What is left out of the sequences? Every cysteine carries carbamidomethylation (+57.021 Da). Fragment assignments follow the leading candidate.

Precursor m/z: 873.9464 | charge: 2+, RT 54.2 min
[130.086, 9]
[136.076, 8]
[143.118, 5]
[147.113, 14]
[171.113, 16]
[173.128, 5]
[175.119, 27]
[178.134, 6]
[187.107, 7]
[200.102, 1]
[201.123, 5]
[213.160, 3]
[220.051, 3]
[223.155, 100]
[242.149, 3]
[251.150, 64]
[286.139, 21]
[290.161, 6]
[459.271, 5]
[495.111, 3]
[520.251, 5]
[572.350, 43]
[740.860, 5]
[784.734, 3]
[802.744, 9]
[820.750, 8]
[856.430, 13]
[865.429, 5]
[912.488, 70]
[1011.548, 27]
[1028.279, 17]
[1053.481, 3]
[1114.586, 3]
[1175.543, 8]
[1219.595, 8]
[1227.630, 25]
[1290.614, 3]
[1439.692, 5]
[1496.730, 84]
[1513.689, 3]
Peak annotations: 459.271: y5 | 572.350: y6 +L | 912.488: y10 | 1011.548: y11 +V | 1227.630: y13 +TD | 1496.730: y16 +GPD | 251.150: b2 +HI | 520.251: b5 +GPD | 290.161: b3-H2O | 223.155: a2 | 865.429: precursor-NH3^2 | 143.118: int. IG-CO | 171.113: int. IG | 286.139: int. GDL
Hits: {"HIGPDTDVPAGDLGVGGR[Methyl]": "about even, 40%"}

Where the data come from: Protease for the digest: trypsin. Analysis was carried out on Q Exactive.